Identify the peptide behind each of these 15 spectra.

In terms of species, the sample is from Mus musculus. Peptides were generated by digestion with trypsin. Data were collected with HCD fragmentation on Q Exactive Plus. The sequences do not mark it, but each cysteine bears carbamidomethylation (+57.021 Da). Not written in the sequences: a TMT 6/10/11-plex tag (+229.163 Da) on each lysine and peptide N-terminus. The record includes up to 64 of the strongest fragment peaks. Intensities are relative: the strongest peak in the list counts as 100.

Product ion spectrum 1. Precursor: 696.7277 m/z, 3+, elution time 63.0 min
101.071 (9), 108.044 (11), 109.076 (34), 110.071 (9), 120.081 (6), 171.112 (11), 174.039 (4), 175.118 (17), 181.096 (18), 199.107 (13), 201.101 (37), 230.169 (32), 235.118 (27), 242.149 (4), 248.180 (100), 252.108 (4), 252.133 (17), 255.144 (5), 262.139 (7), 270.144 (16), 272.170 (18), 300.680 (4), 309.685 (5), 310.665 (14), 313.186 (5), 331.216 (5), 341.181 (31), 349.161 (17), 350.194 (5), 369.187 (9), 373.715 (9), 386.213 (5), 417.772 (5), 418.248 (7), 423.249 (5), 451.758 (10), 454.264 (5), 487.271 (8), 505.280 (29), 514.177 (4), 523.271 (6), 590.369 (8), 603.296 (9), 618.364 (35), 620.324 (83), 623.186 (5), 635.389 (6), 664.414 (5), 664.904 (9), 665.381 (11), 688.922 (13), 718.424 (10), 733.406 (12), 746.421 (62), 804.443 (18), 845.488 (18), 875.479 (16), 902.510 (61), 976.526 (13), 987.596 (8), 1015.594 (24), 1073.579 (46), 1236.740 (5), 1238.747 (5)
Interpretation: TSSLQVGLPTAAIPHNPR, confident
Calculated monoisotopic mass: 2087.1690 Da; Residues the ladder does not order: none
Fragment assignments: 101.071: immonium Q; 110.071: immonium H; 171.112: int(GL); 175.118: y1; 181.096: int(PT-H2O); 199.107: int(PT); 230.169: tag ion; 235.118: int(PH); 242.149: int(LQ); 252.108: int(HN); 252.133: int(PTA-H2O); 255.144: y2-NH3; 262.139: y4^2+; 270.144: int(PTA); 272.170: y2; 310.665: y5^2+; 331.216: b1; 341.181: int(PTAA); 349.161: int(PHN); 369.187: y3-NH3; 386.213: y3; 418.248: b2; 454.264: int(PTAAI); 487.271: b3-H2O; 505.280: b3; 523.271: y4; 590.369: a4; 603.296: y5-NH3; 618.364: b4; 620.324: y5; 718.424: a5; 733.406: y6; 746.421: b5; 804.443: y7; 845.488: b6; 875.479: y8; 902.510: b7; 976.526: y9; 987.596: a8; 1015.594: b8; 1073.579: y10

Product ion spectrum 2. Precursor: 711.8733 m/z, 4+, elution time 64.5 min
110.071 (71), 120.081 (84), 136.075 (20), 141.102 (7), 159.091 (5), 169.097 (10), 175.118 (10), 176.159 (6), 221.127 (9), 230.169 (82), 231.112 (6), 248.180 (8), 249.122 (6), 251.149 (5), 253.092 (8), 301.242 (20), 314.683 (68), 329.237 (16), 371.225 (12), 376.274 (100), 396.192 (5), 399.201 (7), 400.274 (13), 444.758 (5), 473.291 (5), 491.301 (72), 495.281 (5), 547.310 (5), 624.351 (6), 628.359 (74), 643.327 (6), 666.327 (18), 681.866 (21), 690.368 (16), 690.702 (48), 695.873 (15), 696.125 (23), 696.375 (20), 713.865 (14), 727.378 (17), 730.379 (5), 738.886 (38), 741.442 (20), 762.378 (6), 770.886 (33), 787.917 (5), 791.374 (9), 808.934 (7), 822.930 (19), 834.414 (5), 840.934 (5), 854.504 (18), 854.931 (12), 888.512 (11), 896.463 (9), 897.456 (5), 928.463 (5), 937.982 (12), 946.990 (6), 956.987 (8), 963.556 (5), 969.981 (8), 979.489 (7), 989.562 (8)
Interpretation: VAM(+15.99)EDYKDNPAFTFLHDK, confident
Calculated monoisotopic mass: 2843.4773 Da; Residues the ladder does not order: E4-D5, Y6-D8, P10-A11
Fragment assignments: 110.071: immonium H; 120.081: immonium F; 136.075: immonium Y; 141.102: int(PA-CO); 169.097: int(PA); 221.127: int(FT-CO); 230.169: tag ion; 231.112: int(FT-H2O); 249.122: int(FT); 251.149: int(LH); 253.092: int(HD); 301.242: a1; 314.683: y3^2+; 329.237: b1; 371.225: y4^2+; 376.274: y1; 396.192: int(FTF); 400.274: b2; 444.758: y5^2+; 473.291: y2-H2O; 491.301: y2; 495.281: y6^2+; 547.310: b3; 628.359: y3; 695.873: precursor-CH4SO^4+; 696.125: precursor-CH4SO^4+ isotope; 696.375: precursor-CH4SO^4+ 2nd isotope; 713.865: b8^2+; 727.378: b5-CH4SO; 741.442: y4; 762.378: b9-NH3^2+; 770.886: b9^2+; 791.374: b5; 854.931: b11^2+; 888.512: y5; 928.463: b12^2+; 969.981: b13-H2O^2+; 989.562: y6

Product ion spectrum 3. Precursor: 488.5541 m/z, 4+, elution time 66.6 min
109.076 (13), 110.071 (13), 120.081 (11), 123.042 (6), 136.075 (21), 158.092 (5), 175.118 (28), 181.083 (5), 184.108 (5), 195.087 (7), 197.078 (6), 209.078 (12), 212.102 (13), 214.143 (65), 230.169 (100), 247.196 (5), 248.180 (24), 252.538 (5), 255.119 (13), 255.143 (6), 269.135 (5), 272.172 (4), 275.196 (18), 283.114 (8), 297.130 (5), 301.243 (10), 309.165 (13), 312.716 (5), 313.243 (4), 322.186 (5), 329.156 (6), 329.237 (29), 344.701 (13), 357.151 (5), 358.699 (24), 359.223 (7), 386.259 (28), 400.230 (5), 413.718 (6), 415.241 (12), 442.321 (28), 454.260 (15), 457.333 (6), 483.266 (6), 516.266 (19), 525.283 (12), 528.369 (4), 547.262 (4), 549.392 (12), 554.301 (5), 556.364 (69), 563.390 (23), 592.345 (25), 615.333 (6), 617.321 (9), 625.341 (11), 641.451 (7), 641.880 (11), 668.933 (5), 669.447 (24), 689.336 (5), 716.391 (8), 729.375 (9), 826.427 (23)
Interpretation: VLNIVKPNVGHFR, confident
Calculated monoisotopic mass: 1950.1933 Da; Residues the ladder does not order: G10-H11
Fragment assignments: 110.071: immonium H; 120.081: immonium F; 158.092: y1-NH3; 175.118: y1; 230.169: tag ion; 301.243: a1; 322.186: y2; 329.237: b1; 413.718: y7^2+; 442.321: b2; 516.266: y4; 528.369: a3; 556.364: b3; 563.390: b6^2+; 592.345: y8^2+; 615.333: y5; 641.451: a4; 641.880: y9^2+; 668.933: b8^2+; 669.447: b4; 729.375: y6; 826.427: y7

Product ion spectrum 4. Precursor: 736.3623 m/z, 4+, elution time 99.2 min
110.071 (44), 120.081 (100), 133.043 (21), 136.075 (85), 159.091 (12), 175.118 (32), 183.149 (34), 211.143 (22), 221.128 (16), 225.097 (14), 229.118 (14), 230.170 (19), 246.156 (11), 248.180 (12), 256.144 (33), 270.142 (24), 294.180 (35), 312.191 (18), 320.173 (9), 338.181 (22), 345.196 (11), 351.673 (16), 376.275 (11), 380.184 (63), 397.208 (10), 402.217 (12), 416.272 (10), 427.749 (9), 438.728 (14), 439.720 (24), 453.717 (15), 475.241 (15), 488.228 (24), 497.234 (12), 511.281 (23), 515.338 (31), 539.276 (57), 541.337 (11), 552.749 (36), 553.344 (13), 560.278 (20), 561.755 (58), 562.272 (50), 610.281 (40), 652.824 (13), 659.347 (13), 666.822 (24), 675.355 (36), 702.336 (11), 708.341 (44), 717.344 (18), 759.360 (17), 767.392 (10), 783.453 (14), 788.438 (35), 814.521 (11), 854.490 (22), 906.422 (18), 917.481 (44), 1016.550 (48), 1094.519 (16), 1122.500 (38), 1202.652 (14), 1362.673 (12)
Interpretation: DGHYGFSEPLTFCSVVELISHYR, confident
Calculated monoisotopic mass: 2941.4272 Da; Residues the ladder does not order: S14-V15
Fragment assignments: 110.071: immonium H; 120.081: immonium F; 133.043: immonium C(cam); 136.075: immonium Y; 175.118: y1; 183.149: int(PL-CO); 211.143: int(PL); 225.097: int(SH); 229.118: int(VE); 230.170: tag ion; 270.142: b3^2+; 294.180: int(PLT-H2O); 312.191: int(PLT); 320.173: y2-H2O; 338.181: y2; 345.196: b1; 351.673: b4^2+; 380.184: b5^2+; 402.217: b2; 453.717: b6^2+; 475.241: y3; 488.228: b7-H2O^2+; 497.234: b7^2+; 511.281: a3; 539.276: b3; 552.749: b8-H2O^2+; 561.755: b8^2+; 562.272: y4; 610.281: b9^2+; 666.822: b10^2+; 675.355: y5; 702.336: b4; 708.341: b11-H2O^2+; 717.344: b11^2+; 759.360: b5; 788.438: y6; 906.422: b6; 917.481: y7; 1016.550: y8; 1122.500: b8; 1202.652: y10; 1362.673: y11

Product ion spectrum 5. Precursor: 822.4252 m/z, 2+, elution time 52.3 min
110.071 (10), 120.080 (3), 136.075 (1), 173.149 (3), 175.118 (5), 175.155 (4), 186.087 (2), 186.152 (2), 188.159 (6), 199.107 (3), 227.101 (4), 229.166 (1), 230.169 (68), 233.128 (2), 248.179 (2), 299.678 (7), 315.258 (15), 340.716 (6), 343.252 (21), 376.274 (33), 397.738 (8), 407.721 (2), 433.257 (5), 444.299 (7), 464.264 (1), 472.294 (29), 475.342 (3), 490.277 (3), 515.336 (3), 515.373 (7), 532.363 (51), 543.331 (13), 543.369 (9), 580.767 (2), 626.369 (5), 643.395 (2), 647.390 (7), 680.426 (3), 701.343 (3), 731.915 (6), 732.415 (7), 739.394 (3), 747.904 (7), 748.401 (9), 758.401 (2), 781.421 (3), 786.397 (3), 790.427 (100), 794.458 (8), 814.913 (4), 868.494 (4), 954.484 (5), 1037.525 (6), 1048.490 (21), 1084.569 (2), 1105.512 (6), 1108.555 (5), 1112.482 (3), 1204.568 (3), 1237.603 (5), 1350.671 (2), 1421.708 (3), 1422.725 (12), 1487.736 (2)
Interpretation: LEAM(+15.99)CFDGVK, confident
Calculated monoisotopic mass: 1642.8464 Da; Residues the ladder does not order: none
Fragment assignments: 120.080: immonium F; 230.169: tag ion; 315.258: a1; 343.252: b1; 376.274: y1; 444.299: a2; 472.294: b2; 475.342: y2; 515.336: a3; 532.363: y3; 543.331: b3; 626.369: b4-CH4SO; 647.390: y4; 786.397: b5-CH4SO; 790.427: precursor-CH4SO^2+; 794.458: y5; 954.484: y6; 1037.525: y7-CH4SO; 1048.490: b7-CH4SO; 1105.512: b8-CH4SO; 1108.555: y8-CH4SO; 1112.482: b7; 1237.603: y9-CH4SO

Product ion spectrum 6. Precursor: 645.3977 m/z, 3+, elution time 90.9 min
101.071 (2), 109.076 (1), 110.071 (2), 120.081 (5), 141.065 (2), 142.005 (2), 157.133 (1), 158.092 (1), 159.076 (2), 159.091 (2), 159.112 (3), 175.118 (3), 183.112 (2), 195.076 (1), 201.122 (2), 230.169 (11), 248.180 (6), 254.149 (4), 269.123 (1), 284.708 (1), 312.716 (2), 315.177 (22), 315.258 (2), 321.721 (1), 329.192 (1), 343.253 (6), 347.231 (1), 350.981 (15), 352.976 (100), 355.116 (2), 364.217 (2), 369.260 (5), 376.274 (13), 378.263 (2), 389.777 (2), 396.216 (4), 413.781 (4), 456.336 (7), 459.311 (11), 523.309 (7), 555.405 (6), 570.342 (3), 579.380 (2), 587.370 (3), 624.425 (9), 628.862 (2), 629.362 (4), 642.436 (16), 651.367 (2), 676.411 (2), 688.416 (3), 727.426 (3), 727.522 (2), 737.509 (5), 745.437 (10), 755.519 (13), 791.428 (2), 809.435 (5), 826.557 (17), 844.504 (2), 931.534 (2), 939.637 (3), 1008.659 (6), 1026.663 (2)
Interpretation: LIVSLALSVGTQM(+15.99)K, confident
Calculated monoisotopic mass: 1933.1688 Da; Residues the ladder does not order: G10-T11
Fragment assignments: 101.071: immonium Q; 230.169: tag ion; 315.258: a1; 343.253: b1; 376.274: y1; 396.216: y5-H2O^2+; 456.336: b2; 459.311: y2-CH4SO; 523.309: y2; 555.405: b3; 587.370: y3-CH4SO; 624.425: b4-H2O; 642.436: b4; 651.367: y3; 688.416: y4-CH4SO; 727.522: a5; 737.509: b5-H2O; 745.437: y5-CH4SO; 755.519: b5; 791.428: y5-H2O; 809.435: y5; 826.557: b6; 844.504: y6-CH4SO; 931.534: y7-CH4SO; 939.637: b7; 1008.659: b8-H2O; 1026.663: b8

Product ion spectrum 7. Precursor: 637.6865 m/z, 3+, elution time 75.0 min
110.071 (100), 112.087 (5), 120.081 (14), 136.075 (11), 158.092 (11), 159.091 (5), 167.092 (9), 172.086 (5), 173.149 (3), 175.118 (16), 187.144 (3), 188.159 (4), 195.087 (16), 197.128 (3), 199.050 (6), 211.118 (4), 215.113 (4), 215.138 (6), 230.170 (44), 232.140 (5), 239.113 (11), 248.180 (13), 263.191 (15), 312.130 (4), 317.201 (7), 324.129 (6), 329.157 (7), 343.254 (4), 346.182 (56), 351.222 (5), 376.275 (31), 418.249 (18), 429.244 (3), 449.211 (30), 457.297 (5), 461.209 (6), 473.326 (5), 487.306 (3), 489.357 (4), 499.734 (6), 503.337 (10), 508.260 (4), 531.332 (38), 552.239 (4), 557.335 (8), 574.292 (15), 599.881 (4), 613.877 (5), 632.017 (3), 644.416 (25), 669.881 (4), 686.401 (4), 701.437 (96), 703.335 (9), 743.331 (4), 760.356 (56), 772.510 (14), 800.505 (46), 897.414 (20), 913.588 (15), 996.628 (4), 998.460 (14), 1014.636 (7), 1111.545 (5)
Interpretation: STLLGVLTHGELDNGR, confident
Calculated monoisotopic mass: 1910.0424 Da; Residues the ladder does not order: none
Fragment assignments: 110.071: immonium H; 112.087: immonium R-NH3; 158.092: y1-NH3; 167.092: int(HG-CO); 175.118: y1; 187.144: int(TL-CO); 195.087: int(HG); 197.128: int(TL-H2O); 211.118: int(TH-CO); 215.113: y2-NH3; 215.138: int(TL); 230.170: tag ion; 232.140: y2; 239.113: int(TH); 317.201: b1; 324.129: int(HGE); 329.157: y3-NH3; 346.182: y3; 418.249: b2; 449.211: y8^2+; 461.209: y4; 499.734: y9^2+; 503.337: a3; 531.332: b3; 574.292: y5; 644.416: b4; 701.437: b5; 703.335: y6; 743.331: y7-NH3; 760.356: y7; 772.510: a6; 800.505: b6; 897.414: y8; 913.588: b7; 996.628: b8-H2O; 998.460: y9; 1014.636: b8; 1111.545: y10

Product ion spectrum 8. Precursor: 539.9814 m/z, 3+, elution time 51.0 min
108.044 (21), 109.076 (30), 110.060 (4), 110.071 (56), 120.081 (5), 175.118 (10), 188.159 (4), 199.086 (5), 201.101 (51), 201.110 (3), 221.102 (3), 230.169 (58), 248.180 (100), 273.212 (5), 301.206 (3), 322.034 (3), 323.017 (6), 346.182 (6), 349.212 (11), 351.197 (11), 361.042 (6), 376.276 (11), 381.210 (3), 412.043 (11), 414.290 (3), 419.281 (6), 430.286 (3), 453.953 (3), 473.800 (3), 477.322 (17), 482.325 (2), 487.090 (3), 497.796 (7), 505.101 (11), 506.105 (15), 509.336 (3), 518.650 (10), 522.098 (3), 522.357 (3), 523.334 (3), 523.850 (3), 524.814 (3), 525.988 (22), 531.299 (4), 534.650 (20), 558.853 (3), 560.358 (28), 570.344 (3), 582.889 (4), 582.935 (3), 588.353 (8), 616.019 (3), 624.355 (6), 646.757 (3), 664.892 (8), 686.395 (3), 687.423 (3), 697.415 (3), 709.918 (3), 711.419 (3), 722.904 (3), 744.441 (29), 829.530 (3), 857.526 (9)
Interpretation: ALSSVGLHM(+15.99)TK, confident
Calculated monoisotopic mass: 1616.9326 Da; Residues the ladder does not order: none
Fragment assignments: 110.071: immonium H; 230.169: tag ion; 273.212: a1; 301.206: b1; 349.212: y4-CH4SO^2+; 376.276: y1; 381.210: y4^2+; 414.290: b2; 477.322: y2; 497.796: b8^2+; 518.650: precursor-CH4SO^3+; 560.358: a4; 570.344: b4-H2O; 588.353: b4; 624.355: y3; 687.423: b5; 697.415: y4-CH4SO; 744.441: b6; 829.530: a7; 857.526: b7

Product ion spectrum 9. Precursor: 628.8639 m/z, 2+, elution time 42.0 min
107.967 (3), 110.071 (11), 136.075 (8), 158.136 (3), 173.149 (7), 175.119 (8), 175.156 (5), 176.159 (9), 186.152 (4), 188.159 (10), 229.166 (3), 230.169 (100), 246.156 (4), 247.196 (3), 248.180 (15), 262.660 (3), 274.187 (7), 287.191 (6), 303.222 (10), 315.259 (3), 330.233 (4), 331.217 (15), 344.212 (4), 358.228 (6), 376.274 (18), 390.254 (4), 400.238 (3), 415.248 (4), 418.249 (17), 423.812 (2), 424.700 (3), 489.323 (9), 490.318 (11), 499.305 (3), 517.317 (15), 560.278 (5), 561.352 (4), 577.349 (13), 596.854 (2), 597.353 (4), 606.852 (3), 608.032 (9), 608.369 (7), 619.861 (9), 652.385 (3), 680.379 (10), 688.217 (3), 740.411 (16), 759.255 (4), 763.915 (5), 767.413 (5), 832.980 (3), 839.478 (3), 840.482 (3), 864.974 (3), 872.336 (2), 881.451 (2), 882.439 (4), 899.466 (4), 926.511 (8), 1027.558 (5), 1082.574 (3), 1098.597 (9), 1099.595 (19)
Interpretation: TSVYSNK, confident
Calculated monoisotopic mass: 1255.7178 Da; Residues the ladder does not order: none
Fragment assignments: 136.075: immonium Y; 230.169: tag ion; 303.222: a1; 331.217: b1; 376.274: y1; 390.254: a2; 400.238: b2-H2O; 418.249: b2; 489.323: a3; 490.318: y2; 499.305: b3-H2O; 517.317: b3; 577.349: y3; 619.861: precursor-H2O^2+; 652.385: a4; 680.379: b4; 740.411: y4; 767.413: b5; 839.478: y5; 840.482: y5 isotope; 881.451: b6; 926.511: y6

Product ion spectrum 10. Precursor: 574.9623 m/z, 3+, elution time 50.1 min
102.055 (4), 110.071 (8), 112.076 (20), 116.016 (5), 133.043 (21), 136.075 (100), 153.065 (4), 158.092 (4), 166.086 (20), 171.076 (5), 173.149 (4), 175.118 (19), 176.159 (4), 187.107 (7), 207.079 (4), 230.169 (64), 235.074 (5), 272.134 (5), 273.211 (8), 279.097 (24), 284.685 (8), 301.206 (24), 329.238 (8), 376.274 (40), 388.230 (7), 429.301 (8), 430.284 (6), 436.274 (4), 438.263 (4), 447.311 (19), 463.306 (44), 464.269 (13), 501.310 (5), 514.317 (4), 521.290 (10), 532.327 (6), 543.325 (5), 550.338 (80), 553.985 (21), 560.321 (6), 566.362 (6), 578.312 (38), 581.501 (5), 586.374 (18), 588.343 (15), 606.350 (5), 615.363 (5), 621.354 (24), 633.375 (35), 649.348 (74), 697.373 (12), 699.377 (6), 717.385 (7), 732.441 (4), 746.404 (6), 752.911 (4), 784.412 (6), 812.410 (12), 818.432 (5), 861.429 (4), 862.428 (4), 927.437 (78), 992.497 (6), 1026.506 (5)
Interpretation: AYGGAYDVM(+15.99)SSK, confident
Calculated monoisotopic mass: 1721.8700 Da; Residues the ladder does not order: none
Fragment assignments: 136.075: immonium Y; 207.079: int(M(+15.99)S-CO); 230.169: tag ion; 235.074: int(M(+15.99)S); 273.211: a1; 279.097: int(YD); 301.206: b1; 376.274: y1; 436.274: a2; 463.306: y2; 464.269: b2; 521.290: b3; 532.327: y3-H2O; 550.338: y3; 578.312: b4; 621.354: a5; 633.375: y4-CH4SO; 649.348: b5; 697.373: y4; 732.441: y5-CH4SO; 784.412: a6; 812.410: b6; 927.437: b7; 1026.506: b8

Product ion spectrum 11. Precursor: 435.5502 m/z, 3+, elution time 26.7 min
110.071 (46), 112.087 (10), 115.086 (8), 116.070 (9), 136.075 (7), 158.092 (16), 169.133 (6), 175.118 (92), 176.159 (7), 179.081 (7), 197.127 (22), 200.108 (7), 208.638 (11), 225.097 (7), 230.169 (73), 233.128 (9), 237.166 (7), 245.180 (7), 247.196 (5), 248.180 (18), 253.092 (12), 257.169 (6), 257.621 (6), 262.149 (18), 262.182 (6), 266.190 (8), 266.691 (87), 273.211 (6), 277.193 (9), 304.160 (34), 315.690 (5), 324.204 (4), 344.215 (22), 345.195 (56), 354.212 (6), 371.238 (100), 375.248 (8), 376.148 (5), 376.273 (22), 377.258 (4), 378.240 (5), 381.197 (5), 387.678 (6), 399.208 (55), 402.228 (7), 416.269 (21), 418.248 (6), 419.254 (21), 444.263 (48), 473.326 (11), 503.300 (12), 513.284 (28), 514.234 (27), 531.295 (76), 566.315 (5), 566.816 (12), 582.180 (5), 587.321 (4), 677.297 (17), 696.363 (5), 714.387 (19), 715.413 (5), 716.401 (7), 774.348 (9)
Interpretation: DVSPYDHSR, confident
Calculated monoisotopic mass: 1303.6360 Da; Residues the ladder does not order: none
Fragment assignments: 110.071: immonium H; 112.087: immonium R-NH3; 136.075: immonium Y; 158.092: y1-NH3; 175.118: y1; 200.108: y3^2+; 225.097: int(HS); 230.169: tag ion; 253.092: int(DH); 257.621: y4^2+; 262.149: y2; 345.195: b1; 376.148: int(PYD); 381.197: y3-H2O; 387.678: y6^2+; 399.208: y3; 416.269: a2; 444.263: b2; 503.300: a3; 513.284: b3-H2O; 514.234: y4; 531.295: b3; 677.297: y5; 774.348: y6

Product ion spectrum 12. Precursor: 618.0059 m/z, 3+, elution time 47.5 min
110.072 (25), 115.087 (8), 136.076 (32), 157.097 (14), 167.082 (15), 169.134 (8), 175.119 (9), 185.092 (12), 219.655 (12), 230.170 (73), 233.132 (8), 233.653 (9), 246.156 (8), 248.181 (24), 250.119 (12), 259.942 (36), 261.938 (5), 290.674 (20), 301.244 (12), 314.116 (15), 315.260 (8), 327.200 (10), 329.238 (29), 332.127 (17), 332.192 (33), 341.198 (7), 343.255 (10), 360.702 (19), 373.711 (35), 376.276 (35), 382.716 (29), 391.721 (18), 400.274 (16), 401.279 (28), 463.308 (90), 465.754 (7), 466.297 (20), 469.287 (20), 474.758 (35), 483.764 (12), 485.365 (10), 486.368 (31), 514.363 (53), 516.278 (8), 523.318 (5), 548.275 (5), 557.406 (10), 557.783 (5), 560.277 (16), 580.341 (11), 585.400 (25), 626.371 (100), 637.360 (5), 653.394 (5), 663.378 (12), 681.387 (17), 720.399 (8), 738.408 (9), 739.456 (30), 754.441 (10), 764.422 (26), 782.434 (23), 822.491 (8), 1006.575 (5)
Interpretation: VHGGTTPSM(+15.99)IYSK, confident
Calculated monoisotopic mass: 1850.9966 Da; Residues the ladder does not order: P7-S8
Fragment assignments: 110.072: immonium H; 136.076: immonium Y; 157.097: int(PS-CO); 167.082: int(PS-H2O); 185.092: int(PS); 230.170: tag ion; 233.653: b2^2+; 290.674: b4^2+; 301.244: a1; 314.116: int(PSM(+15.99)-H2O); 329.238: b1; 332.127: int(PSM(+15.99)); 332.192: b5-H2O^2+; 341.198: b5^2+; 376.276: y1; 382.716: b6-H2O^2+; 391.721: b6^2+; 463.308: y2; 466.297: b2; 474.758: b8-H2O^2+; 483.764: b8^2+; 523.318: b3; 548.275: b9-H2O^2+; 580.341: b4; 626.371: y3; 653.394: a5; 663.378: b5-H2O; 681.387: b5; 739.456: y4; 754.441: a6; 764.422: b6-H2O; 782.434: b6; 822.491: y5-CH4SO; 1006.575: y7-CH4SO

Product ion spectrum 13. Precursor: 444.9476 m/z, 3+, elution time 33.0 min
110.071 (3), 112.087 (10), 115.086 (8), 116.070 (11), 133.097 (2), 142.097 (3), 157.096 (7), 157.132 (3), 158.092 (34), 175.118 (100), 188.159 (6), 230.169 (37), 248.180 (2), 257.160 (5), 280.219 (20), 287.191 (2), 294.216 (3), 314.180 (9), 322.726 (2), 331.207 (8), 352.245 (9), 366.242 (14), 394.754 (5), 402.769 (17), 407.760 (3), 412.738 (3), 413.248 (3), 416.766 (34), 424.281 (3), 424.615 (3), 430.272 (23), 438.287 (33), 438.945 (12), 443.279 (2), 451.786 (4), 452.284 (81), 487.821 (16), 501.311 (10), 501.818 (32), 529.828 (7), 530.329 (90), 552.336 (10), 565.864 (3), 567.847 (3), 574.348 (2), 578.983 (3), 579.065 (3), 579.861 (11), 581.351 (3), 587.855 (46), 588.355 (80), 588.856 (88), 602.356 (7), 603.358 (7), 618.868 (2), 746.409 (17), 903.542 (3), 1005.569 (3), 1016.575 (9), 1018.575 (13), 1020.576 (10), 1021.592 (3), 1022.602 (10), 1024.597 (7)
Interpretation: KGSTAVGVR, confident
Calculated monoisotopic mass: 1331.8291 Da; Residues the ladder does not order: none
Fragment assignments: 112.087: immonium R-NH3; 157.096: int(VG); 158.092: y1-NH3; 175.118: y1; 230.169: tag ion; 257.160: y2-NH3; 294.216: b1^2+; 314.180: y3-NH3; 322.726: b2^2+; 331.207: y3; 366.242: b3^2+; 407.760: b4-H2O^2+; 413.248: y4-NH3; 416.766: b4^2+; 430.272: y4; 438.945: precursor-H2O^3+; 443.279: b5-H2O^2+; 452.284: b5^2+; 501.311: y5; 501.818: b6^2+; 530.329: b7^2+; 579.861: b8^2+; 602.356: y6; 746.409: y8

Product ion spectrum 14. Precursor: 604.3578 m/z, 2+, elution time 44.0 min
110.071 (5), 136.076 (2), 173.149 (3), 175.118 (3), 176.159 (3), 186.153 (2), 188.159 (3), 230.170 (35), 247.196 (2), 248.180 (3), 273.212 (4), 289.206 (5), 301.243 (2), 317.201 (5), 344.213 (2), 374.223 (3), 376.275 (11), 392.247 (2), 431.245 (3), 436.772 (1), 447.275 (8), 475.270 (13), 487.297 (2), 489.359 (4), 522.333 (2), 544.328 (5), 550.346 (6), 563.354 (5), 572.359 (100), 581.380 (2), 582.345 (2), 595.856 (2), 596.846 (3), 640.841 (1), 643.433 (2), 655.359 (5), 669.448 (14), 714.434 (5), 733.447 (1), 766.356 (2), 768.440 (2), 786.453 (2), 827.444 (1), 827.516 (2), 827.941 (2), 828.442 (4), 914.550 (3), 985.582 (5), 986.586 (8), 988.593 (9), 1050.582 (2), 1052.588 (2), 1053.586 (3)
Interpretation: SGTPM(+15.99)IK, confident
Calculated monoisotopic mass: 1206.7048 Da; Residues the ladder does not order: P4-M5
Fragment assignments: 230.170: tag ion; 289.206: a1; 317.201: b1; 374.223: b2; 376.275: y1; 447.275: a3; 475.270: b3; 489.359: y2; 572.359: precursor-CH4SO^2+; 655.359: b5-CH4SO; 669.448: y4-CH4SO; 733.447: y4; 768.440: b6-CH4SO; 827.516: y6-CH4SO

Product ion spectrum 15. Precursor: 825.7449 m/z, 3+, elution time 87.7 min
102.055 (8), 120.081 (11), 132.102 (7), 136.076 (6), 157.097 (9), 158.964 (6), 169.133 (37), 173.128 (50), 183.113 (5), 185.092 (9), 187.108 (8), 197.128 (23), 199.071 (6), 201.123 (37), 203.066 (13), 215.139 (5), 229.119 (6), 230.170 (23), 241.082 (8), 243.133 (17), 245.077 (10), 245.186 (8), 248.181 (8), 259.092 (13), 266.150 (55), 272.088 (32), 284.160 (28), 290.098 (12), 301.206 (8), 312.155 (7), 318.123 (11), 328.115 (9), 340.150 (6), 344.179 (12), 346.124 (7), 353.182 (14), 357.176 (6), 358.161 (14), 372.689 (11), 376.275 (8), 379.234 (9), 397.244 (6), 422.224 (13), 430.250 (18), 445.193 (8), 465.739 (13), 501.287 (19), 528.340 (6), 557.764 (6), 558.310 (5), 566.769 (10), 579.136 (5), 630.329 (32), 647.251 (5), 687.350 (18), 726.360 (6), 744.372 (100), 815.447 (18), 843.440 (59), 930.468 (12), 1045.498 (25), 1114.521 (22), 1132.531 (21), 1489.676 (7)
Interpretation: AEAEGGVSDSLEDIEESPVSII, confident
Calculated monoisotopic mass: 2474.2115 Da; Residues the ladder does not order: L11-D13, I14-S17, P18-S20
Fragment assignments: 102.055: immonium E; 132.102: y1; 230.170: tag ion; 245.186: y2; 266.150: int(SPV-H2O); 272.088: int(SDS-H2O); 284.160: int(SPV); 290.098: int(SDS); 301.206: b1; 328.115: int(EES-H2O); 340.150: int(LED-H2O); 346.124: int(EES); 358.161: int(LED); 397.244: int(PVSI); 430.250: b2; 445.193: int(DSLE); 501.287: b3; 528.340: y5; 630.329: b4; 687.350: b5; 726.360: b6-H2O; 744.372: b6; 815.447: a7; 843.440: b7; 930.468: b8; 1045.498: b9; 1114.521: b10-H2O; 1132.531: b10; 1489.676: b13